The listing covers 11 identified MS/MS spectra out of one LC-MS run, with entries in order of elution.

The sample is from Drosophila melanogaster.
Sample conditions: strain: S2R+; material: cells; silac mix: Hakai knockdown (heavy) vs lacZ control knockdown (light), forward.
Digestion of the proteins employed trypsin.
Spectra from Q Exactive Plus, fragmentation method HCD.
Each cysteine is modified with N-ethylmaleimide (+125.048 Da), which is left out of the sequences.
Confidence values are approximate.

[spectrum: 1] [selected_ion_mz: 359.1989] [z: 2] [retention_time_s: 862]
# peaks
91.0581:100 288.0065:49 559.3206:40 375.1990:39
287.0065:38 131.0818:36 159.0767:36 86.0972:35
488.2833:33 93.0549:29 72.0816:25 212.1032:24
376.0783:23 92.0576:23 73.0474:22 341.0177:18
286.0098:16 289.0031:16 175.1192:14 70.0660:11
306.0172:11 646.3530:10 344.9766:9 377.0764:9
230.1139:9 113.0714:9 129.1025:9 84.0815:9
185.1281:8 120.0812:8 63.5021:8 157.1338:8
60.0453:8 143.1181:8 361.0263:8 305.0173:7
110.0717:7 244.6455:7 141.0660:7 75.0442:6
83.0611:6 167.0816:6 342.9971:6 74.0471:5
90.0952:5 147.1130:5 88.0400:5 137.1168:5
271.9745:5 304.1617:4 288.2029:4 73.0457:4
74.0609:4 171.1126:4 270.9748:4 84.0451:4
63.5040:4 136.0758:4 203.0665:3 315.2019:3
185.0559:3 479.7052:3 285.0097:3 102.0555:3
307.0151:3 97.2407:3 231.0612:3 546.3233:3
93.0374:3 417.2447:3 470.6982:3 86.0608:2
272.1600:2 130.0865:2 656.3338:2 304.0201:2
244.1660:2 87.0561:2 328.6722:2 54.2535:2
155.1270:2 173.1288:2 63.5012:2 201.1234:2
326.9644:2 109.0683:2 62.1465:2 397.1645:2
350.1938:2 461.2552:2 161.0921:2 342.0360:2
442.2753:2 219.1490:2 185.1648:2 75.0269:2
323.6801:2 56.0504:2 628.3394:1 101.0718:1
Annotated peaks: {"175.1192": "y1 +R", "304.1617": "y2 +E", "375.1990": "y3 +A", "488.2833": "y4 +L", "244.6455": "y4++", "559.3206": "y5 +A", "646.3530": "y6 +S", "323.6801": "y6++", "159.0767": "b2 +AS", "230.1139": "b3 +A", "628.3394": "y6-H2O", "141.0660": "b2-H2O", "212.1032": "b3-H2O", "131.0818": "a2", "350.1938": "precursor-H2O++", "272.1600": "SAL internal", "60.0453": "immonium S", "84.0451": "immonium E-H2O", "86.0972": "immonium L/I", "102.0555": "immonium E"}
Peptide candidates:
* ASALAER, confident, 99%

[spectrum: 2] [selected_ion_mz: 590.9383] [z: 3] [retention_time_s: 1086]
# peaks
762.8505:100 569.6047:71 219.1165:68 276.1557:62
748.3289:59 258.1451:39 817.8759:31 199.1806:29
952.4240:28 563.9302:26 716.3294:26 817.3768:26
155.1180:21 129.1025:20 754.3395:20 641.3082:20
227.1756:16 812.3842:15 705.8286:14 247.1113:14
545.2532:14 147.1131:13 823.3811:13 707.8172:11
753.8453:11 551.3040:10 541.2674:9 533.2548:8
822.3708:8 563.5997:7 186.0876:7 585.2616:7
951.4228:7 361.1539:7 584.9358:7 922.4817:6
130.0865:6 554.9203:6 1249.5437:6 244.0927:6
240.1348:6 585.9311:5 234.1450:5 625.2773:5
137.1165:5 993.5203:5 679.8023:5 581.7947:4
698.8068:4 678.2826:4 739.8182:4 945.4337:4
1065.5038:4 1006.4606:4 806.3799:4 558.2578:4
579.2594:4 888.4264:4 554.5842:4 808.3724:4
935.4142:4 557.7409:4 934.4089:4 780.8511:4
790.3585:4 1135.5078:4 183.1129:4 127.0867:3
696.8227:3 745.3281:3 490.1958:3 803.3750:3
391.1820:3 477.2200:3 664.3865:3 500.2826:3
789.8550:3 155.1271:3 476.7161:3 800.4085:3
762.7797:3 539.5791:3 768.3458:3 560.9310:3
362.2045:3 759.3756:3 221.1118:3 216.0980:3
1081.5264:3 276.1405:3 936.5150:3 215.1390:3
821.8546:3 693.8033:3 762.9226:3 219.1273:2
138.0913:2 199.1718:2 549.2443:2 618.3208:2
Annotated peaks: {"147.1131": "y1 +K", "276.1557": "y2 +E", "391.1820": "y3 +D", "477.2200": "y7++", "1081.5264": "y8 +K", "541.2674": "y8++", "641.3082": "y10++ +AE", "705.8286": "y11++ +E", "762.8505": "y12++ +N", "812.3842": "y13++ +V", "247.1113": "b2 +M(+15.99)V", "361.1539": "b3 +N", "490.1958": "b4 +E", "748.3289": "b12++", "129.1025": "y1-H2O", "130.0865": "y1-NH3", "258.1451": "y2-H2O", "935.4142": "y7-H2O", "696.8227": "y11-H2O++", "753.8453": "y12-H2O++", "754.3395": "y12-NH3++", "803.3750": "y13-H2O++", "183.1129": "b2-CH4SO", "739.8182": "b12-NH3++", "219.1165": "a2", "569.6047": "precursor-CH4SO+++", "584.9358": "precursor-H2O+++", "585.2616": "precursor-NH3+++", "216.0980": "NE-CO internal", "244.0927": "NE internal"}
Peptide candidates:
* M(+15.99)VNEAEKYRNEDEK, confident, 99%

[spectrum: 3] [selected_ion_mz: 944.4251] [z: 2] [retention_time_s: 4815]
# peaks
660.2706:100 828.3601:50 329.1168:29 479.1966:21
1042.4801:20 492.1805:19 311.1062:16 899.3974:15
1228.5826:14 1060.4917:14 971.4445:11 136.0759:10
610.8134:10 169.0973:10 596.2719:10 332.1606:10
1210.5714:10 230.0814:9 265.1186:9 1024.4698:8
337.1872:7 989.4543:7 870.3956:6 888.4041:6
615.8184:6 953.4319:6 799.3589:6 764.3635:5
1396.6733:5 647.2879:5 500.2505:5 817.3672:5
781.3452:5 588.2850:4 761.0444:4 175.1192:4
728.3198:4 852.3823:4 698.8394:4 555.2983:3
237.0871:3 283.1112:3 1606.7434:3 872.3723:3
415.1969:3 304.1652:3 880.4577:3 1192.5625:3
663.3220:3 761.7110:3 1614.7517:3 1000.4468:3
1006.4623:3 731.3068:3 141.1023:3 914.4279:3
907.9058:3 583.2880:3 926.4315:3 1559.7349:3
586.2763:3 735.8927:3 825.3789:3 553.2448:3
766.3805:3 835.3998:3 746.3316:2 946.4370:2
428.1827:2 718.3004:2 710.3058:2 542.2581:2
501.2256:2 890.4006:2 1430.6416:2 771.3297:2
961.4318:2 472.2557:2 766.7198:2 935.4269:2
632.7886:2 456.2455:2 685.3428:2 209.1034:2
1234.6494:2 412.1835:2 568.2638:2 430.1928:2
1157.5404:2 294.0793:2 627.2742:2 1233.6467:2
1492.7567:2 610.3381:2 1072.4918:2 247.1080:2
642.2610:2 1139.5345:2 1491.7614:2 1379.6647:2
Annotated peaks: {"329.1168": "y2 +M(+15.99)Y", "492.1805": "y3 +Y", "660.2706": "y5 +PA", "731.3068": "y6 +A", "828.3601": "y7 +P", "899.3974": "y8 +A", "1000.4468": "y9 +T", "430.1928": "b5", "501.2256": "b6 +A", "746.3316": "b9 +GST", "817.3672": "b10 +A", "888.4041": "b11 +A", "989.4543": "b12 +T", "1060.4917": "b13 +A", "1157.5404": "b14 +P", "1228.5826": "b15 +A", "1396.6733": "b17 +PA", "1559.7349": "b18 +Y", "265.1186": "y2-CH4SO", "311.1062": "y2-H2O", "428.1827": "y3-CH4SO", "596.2719": "y5-CH4SO", "764.3635": "y7-CH4SO", "835.3998": "y8-CH4SO", "412.1835": "b5-H2O", "627.2742": "b8-H2O", "728.3198": "b9-H2O", "799.3589": "b10-H2O", "870.3956": "b11-H2O", "971.4445": "b12-H2O", "1042.4801": "b13-H2O", "1139.5345": "b14-H2O", "1210.5714": "b15-H2O", "935.4269": "precursor-H2O++", "141.1023": "AP-CO internal", "169.0973": "AP internal", "332.1606": "PAY internal", "337.1872": "APAP internal", "479.1966": "PAYM(+15.99) internal", "500.2505": "PAPAY internal", "647.2879": "PAPAYM(+15.99) internal", "136.0759": "immonium Y"}
Peptide candidates:
* VGASDAGSTAATAPAPAYM(+15.99)Y, confident, 99%

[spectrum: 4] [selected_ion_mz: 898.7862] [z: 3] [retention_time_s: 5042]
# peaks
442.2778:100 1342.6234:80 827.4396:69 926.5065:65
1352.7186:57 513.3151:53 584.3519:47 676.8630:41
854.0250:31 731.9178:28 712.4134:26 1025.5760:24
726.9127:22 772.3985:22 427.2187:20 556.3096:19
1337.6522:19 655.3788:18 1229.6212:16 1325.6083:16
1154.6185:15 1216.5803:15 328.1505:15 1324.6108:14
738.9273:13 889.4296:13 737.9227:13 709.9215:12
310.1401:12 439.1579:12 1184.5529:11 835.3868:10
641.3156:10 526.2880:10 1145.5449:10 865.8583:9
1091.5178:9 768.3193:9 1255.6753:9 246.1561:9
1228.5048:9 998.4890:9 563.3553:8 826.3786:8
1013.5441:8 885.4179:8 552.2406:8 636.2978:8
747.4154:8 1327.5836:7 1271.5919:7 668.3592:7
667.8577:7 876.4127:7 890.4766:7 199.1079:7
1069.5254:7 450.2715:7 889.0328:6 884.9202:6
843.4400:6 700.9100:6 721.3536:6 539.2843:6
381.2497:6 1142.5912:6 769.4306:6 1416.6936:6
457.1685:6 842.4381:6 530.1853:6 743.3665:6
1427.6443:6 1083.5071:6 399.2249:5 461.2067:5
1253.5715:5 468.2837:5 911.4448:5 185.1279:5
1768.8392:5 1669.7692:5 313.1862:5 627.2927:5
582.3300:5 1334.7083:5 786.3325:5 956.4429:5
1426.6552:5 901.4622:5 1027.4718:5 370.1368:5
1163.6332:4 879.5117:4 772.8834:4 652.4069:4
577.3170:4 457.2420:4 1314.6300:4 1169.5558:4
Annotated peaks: {"246.1561": "y2 +AR", "442.2778": "y4 +PV", "513.3151": "y5 +A", "584.3519": "y6 +A", "712.4134": "y7 +Q", "827.4396": "y8 +D", "926.5065": "y9 +V", "1025.5760": "y10 +V", "1154.6185": "y11 +E", "1255.6753": "y12 +T", "1352.7186": "y13 +P", "676.8630": "y13++", "457.2420": "b4", "556.3096": "b5 +V", "655.3788": "b6 +V", "998.4890": "b10", "1069.5254": "b11 +A", "1184.5529": "b12 +D", "1271.5919": "b13 +S", "636.2978": "b13++", "1342.6234": "b14 +A", "1669.7692": "b17 +PTE", "835.3868": "b17++", "1768.8392": "b18 +V", "884.9202": "b18++", "1091.5178": "b22++", "1334.7083": "y13-H2O", "667.8577": "y13-H2O++", "539.2843": "b5-NH3", "1253.5715": "b13-H2O", "627.2927": "b13-H2O++", "1324.6108": "b14-H2O", "1325.6083": "b14-NH3", "826.3786": "b17-H2O++", "876.4127": "b18-NH3++", "1216.5803": "b25-NH3++", "1314.6300": "a14", "199.1079": "PT internal", "310.1401": "PTE-H2O internal", "313.1862": "VNV internal", "328.1505": "PTE internal", "427.2187": "PTEV internal", "526.2880": "PTEVV internal", "641.3156": "PTEVVD internal", "668.3592": "y13-H2O++ isotope", "885.4179": "b18++ isotope"}
Peptide candidates:
* KDVNVVNGGDADSAPTEVVDQAAPVAR, confident, 99%

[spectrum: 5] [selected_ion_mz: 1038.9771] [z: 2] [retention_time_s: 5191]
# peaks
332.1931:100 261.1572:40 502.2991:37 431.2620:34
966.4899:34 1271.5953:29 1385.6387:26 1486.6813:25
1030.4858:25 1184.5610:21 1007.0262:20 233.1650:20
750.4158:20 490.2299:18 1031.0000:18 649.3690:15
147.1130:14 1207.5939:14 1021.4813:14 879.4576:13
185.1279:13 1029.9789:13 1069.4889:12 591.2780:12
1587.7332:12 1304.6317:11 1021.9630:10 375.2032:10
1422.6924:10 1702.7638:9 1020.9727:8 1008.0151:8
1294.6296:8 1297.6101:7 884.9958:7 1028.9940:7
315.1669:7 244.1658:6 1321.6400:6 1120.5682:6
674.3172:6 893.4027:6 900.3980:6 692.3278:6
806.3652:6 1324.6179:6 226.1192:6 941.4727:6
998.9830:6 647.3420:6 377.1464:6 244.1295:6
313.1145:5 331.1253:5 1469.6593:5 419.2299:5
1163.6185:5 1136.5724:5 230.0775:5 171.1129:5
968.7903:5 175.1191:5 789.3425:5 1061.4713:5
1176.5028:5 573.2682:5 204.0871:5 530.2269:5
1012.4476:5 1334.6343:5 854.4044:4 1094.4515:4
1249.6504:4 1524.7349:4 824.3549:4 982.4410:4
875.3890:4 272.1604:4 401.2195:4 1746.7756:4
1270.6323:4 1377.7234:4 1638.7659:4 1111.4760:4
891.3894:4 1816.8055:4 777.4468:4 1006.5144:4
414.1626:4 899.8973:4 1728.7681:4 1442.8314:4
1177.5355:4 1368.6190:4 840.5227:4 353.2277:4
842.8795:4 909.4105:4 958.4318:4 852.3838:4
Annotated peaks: {"147.1130": "y1 +K", "332.1931": "y3 +AN", "431.2620": "y4 +V", "502.2991": "y5 +A", "649.3690": "y6 +F", "750.4158": "y7 +T", "879.4576": "y8 +E", "966.4899": "y9 +S", "1184.5610": "y11 +M(+15.99)A", "1271.5953": "y12 +S", "1385.6387": "y13 +N", "1486.6813": "y14 +T", "1587.7332": "y15 +T", "1702.7638": "y16 +D", "982.4410": "y18++ +FN", "261.1572": "b2 +LF", "375.2032": "b3 +N", "490.2299": "b4 +D", "591.2780": "b5 +T", "692.3278": "b6 +T", "806.3652": "b7 +N", "893.4027": "b8 +S", "1111.4760": "b10 +M(+15.99)A", "1816.8055": "b17", "244.1295": "y2-NH3", "315.1669": "y3-NH3", "1120.5682": "y11-CH4SO", "1207.5939": "y12-CH4SO", "1321.6400": "y13-CH4SO", "1368.6190": "y13-NH3", "1422.6924": "y14-CH4SO", "1469.6593": "y14-NH3", "1638.7659": "y16-CH4SO", "842.8795": "y16-H2O++", "899.8973": "y17-H2O++", "900.3980": "y17-NH3++", "573.2682": "b5-H2O", "674.3172": "b6-H2O", "789.3425": "b7-NH3", "875.3890": "b8-H2O", "1094.4515": "b10-NH3", "233.1650": "a2", "1029.9789": "precursor-H2O++", "171.1129": "AV internal", "230.0775": "ND internal", "313.1145": "NDT-H2O internal", "331.1253": "NDT internal", "377.1464": "FND internal", "419.2299": "TFAV internal", "1030.4858": "precursor-H2O++ isotope"}
Peptide candidates:
* LFNDTTNSM(+15.99)ASETFAVANK, probable, 90%

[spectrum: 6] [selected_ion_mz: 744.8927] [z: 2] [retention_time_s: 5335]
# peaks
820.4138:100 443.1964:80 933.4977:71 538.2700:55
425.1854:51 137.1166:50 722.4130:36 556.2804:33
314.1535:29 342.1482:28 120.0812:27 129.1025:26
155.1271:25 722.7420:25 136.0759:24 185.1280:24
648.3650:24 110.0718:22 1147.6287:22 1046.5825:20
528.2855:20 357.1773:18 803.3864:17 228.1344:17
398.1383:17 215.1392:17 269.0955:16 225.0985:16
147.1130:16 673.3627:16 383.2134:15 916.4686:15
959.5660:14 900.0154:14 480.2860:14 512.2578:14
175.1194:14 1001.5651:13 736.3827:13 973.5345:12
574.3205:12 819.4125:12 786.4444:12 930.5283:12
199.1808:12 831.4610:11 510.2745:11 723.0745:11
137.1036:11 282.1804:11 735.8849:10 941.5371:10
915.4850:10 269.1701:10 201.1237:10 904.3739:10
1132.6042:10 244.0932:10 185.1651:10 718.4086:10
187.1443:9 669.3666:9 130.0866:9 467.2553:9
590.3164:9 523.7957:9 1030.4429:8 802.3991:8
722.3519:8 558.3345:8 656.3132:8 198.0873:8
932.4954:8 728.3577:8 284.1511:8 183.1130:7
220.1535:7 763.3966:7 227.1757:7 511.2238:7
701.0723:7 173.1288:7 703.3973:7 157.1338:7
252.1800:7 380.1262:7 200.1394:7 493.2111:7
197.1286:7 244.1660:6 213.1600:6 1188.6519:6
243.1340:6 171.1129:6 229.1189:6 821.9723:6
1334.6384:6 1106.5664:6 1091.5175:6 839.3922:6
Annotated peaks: {"147.1130": "y1 +K", "590.3164": "y5", "703.3973": "y6 +I", "831.4610": "y7 +Q", "930.5283": "y8 +V", "1001.5651": "y9 +A", "1132.6042": "y10 +M", "228.1344": "b2 +IN", "357.1773": "b3 +E", "129.1025": "y1-H2O", "130.0866": "y1-NH3", "200.1394": "a2", "735.8849": "precursor-H2O++", "736.3827": "precursor-NH3++"}
Peptide candidates:
* INEMAVQIVEQSK, probable, 90%

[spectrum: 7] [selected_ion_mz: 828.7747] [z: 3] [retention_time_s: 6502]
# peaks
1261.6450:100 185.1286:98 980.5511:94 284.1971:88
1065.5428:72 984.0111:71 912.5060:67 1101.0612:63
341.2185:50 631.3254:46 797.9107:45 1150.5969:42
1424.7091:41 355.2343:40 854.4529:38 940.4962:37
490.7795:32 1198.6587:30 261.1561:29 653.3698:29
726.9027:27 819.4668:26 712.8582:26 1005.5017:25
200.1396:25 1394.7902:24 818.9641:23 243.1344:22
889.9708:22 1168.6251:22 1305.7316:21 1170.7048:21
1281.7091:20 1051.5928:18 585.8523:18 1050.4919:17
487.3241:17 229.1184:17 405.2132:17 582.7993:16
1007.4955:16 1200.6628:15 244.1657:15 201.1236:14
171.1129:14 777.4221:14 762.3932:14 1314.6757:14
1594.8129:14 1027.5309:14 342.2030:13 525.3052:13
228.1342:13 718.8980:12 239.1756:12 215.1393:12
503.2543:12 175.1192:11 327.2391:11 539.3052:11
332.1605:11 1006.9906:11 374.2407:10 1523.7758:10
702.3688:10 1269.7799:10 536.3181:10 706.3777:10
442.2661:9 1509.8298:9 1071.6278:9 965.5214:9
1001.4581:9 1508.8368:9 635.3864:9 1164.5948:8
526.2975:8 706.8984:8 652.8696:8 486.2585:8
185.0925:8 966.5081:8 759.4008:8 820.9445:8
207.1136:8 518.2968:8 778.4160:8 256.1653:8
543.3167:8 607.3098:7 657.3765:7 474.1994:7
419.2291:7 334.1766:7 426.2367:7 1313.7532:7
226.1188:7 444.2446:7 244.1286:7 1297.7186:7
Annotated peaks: {"175.1192": "y1 +R", "539.3052": "y4 +HIN", "702.3688": "y5 +Y", "912.5060": "y7 +PI", "1027.5309": "y8 +D", "1164.5948": "y9 +H", "582.7993": "y9++", "1261.6450": "y10 +P", "631.3254": "y10++", "1424.7091": "y11 +Y", "712.8582": "y11++", "1523.7758": "y12 +V", "762.3932": "y12++", "1594.8129": "y13 +A", "797.9107": "y13++", "854.4529": "y14++ +I", "889.9708": "y15++ +A", "940.4962": "y16++ +T", "984.0111": "y17++ +S", "1065.5428": "y18++ +Y", "1101.0612": "y19++ +A", "1150.5969": "y20++ +V", "185.1286": "b2 +AI", "284.1971": "b3 +V", "355.2343": "b4 +A", "518.2968": "b5 +Y", "706.3777": "b7 +ST", "777.4221": "b8 +A", "759.4008": "b8-H2O", "327.2391": "a4", "171.1129": "VA internal", "200.1396": "IN-CO internal", "228.1342": "IN internal", "256.1653": "AIA internal", "334.1766": "VAY internal"}
Peptide candidates:
* AIVAYSTAIAVYPHDPIYHINR, confident, 99%

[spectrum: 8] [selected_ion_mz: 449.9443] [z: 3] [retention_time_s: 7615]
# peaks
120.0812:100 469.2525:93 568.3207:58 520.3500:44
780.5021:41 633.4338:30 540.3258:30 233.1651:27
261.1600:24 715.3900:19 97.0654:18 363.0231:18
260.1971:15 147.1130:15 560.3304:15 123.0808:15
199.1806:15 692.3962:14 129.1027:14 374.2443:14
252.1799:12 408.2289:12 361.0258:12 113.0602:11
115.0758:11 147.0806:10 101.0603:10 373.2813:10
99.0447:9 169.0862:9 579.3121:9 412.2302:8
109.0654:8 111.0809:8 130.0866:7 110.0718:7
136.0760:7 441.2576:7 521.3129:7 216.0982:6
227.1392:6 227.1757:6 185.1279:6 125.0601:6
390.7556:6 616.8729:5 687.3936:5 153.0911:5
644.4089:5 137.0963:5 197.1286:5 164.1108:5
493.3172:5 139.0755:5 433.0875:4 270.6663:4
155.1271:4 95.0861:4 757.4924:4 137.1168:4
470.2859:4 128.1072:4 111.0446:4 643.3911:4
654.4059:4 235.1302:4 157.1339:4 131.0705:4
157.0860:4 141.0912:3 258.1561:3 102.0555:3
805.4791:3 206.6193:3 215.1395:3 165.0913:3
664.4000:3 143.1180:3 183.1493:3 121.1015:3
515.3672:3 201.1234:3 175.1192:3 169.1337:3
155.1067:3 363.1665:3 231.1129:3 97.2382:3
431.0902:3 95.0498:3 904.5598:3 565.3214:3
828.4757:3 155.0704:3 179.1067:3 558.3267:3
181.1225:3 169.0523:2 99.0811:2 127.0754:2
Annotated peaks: {"147.1130": "y1 +K", "260.1971": "y2 +I", "373.2813": "y3 +L", "520.3500": "y4 +F", "633.4338": "y5 +L", "780.5021": "y6 +F", "390.7556": "y6++", "258.1561": "b2 +RT", "412.2302": "b4 +PG", "206.6193": "b4++", "469.2525": "b5 +G", "235.1302": "b5++", "568.3207": "b6 +V", "715.3900": "b7 +F", "828.4757": "b8 +L", "129.1027": "y1-H2O", "130.0866": "y1-NH3", "441.2576": "a5", "540.3258": "a6", "687.3936": "a7", "199.1806": "LI-CO internal", "227.1757": "LI internal", "233.1651": "FL-CO internal", "261.1600": "FL internal", "374.2443": "LFL internal", "408.2289": "FLF internal", "521.3129": "FLFL internal", "120.0812": "immonium F"}
Peptide candidates:
* RTPGGVFLFLIK, confident, 99%

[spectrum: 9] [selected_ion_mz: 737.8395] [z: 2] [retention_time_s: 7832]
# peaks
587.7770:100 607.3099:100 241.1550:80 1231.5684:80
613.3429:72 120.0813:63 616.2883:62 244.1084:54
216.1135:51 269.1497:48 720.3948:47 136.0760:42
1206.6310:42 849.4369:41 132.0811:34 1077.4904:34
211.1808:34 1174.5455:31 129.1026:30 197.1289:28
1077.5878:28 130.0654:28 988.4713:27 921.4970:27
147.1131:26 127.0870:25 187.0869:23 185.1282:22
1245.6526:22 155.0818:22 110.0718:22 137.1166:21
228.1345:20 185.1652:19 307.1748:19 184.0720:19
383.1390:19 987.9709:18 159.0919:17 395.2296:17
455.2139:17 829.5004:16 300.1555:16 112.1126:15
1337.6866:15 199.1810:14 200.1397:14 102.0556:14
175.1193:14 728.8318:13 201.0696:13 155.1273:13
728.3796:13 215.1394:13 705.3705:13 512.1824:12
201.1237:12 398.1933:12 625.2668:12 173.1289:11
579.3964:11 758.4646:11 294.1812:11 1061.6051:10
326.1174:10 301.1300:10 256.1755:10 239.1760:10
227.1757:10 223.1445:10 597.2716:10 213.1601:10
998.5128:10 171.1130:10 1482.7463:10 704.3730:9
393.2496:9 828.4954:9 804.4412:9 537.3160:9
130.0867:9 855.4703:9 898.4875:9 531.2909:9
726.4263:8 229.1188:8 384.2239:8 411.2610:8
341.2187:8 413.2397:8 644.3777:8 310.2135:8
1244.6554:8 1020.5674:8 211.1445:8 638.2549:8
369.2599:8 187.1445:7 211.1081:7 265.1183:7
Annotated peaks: {"147.1131": "y1 +K", "294.1812": "y2 +F", "395.2296": "y3 +T", "607.3099": "y5 +PD", "720.3948": "y6 +L", "849.4369": "y7 +E", "1077.4904": "y8 +C", "1174.5455": "y9 +P", "587.7770": "y9++", "1231.5684": "y10 +G", "616.2883": "y10++", "244.1084": "b2 +GW", "301.1300": "b3 +G", "129.1026": "y1-H2O", "130.0867": "y1-NH3", "216.1135": "a2", "728.8318": "precursor-H2O++", "383.1390": "GPC internal", "455.2139": "ELPD internal", "512.1824": "GPCE internal", "102.0556": "immonium E", "120.0813": "immonium F", "159.0919": "immonium W"}
Peptide candidates:
* GWGPCELPDTFK, confident, 99%
Probable second peptide in the scan: ADIILLDHGLYEELPQNVR/3 at m/z 736.73, with y1 175.1193, b3 300.1555, b4 413.2397, y5 613.3429, y6 726.4263, y7 855.4703, b10 1061.6051, b13 1482.7463

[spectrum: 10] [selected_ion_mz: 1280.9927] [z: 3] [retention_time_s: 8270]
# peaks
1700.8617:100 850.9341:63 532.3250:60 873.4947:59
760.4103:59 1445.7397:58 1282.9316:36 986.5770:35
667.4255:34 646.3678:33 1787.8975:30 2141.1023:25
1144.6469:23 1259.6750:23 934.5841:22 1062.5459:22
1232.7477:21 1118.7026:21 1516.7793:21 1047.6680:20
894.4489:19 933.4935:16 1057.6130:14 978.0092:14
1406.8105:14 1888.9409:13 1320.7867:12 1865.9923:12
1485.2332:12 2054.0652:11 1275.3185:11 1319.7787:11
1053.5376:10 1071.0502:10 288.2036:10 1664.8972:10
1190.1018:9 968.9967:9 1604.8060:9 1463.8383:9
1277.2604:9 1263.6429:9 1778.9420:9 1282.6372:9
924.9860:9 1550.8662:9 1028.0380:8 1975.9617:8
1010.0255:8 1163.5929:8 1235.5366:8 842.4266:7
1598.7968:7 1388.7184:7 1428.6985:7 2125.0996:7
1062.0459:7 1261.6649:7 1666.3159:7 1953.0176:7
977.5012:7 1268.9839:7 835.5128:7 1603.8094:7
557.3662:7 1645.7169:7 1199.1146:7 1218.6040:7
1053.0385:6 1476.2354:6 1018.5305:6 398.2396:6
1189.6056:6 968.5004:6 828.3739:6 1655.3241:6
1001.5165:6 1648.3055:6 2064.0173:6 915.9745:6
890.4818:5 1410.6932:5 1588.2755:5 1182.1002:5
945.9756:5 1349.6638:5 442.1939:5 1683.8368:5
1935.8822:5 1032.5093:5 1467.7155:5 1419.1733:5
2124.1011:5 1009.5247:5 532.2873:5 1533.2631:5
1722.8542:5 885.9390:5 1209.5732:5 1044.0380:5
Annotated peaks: {"288.2036": "y2 +LR", "532.3250": "y4 +PF", "646.3678": "y5 +N", "760.4103": "y6 +N", "873.4947": "y7 +L", "986.5770": "y8 +L", "1057.6130": "y9 +A", "1144.6469": "y10 +S", "1259.6750": "y11 +D", "1388.7184": "y12 +E", "1445.7397": "y13 +G", "1516.7793": "y14 +A", "1603.8094": "y15 +S", "1700.8617": "y16 +P", "850.9341": "y16++", "1787.8975": "y17 +S", "894.4489": "y17++", "1888.9409": "y18 +T", "1975.9617": "y19 +S", "398.2396": "b5", "667.4255": "b7 +LR", "835.5128": "b9 +PA", "934.5841": "b10 +V", "1047.6680": "b11 +L", "1118.7026": "b12 +A", "1232.7477": "b13 +N", "1319.7787": "b14 +S", "1406.8105": "b15 +S", "1463.8383": "b16 +G", "1550.8662": "b17 +S", "1664.8972": "b18 +N", "1778.9420": "b19 +N", "1865.9923": "b20 +S", "933.4935": "b20++", "1953.0176": "b21 +S", "2054.0652": "b22 +T", "2141.1023": "b23 +S", "1071.0502": "b23++", "1655.3241": "b35++", "1683.8368": "y16-NH3", "842.4266": "y16-NH3++", "885.9390": "y17-NH3++", "1209.5732": "y24-NH3++", "924.9860": "b20-NH3++", "968.5004": "b21-NH3++", "1018.5305": "b22-H2O++", "1062.0459": "b23-H2O++", "1062.5459": "b23-NH3++", "1189.6056": "b26-H2O++", "1190.1018": "b26-NH3++", "1218.6040": "b27-NH3++", "1282.6372": "b28-H2O++", "1275.3185": "precursor-NH3+++", "442.1939": "PSAGE internal", "968.9967": "b21-NH3++ isotope", "1320.7867": "b14 isotope", "1604.8060": "y15 isotope"}
Peptide candidates:
* LGGAVLRPAVLANSSGSNNSSTSPSAGEDSALLNNPFLR, confident, 99%

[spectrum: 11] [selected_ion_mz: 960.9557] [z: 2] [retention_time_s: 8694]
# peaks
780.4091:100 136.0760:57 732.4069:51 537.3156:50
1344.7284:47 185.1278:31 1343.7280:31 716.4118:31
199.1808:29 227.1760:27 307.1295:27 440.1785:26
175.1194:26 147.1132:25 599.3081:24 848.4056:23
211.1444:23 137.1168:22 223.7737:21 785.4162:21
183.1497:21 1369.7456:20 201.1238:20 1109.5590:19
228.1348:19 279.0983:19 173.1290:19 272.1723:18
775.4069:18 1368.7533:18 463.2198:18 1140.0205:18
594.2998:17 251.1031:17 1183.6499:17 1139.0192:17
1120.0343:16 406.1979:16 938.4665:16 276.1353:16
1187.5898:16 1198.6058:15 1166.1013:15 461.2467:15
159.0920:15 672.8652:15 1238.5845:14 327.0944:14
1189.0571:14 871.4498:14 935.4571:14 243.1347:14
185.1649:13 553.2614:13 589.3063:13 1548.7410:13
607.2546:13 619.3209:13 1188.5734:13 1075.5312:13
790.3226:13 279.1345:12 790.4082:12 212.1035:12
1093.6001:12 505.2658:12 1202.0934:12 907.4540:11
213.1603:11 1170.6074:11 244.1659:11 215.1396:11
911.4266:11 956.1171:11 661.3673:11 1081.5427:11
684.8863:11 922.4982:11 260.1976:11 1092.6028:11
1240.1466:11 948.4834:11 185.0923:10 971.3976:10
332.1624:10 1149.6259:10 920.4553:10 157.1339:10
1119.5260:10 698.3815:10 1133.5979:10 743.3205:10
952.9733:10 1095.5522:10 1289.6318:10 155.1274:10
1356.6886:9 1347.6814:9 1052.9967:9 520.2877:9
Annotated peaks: {"175.1194": "y1 +R", "780.4091": "y6", "1170.6074": "y10", "185.0923": "b2 +(+42.01)-AA", "332.1624": "b3 +F", "607.2546": "b5 +QM(+15.99)", "971.3976": "b9", "716.4118": "y6-CH4SO", "1095.5522": "y9-H2O", "790.3226": "b8-H2O", "136.0760": "immonium Y"}
Peptide candidates:
* (+42.01)-AAFQM(+15.99)GSGYAVPM(+15.99)TLFR, probable, 90%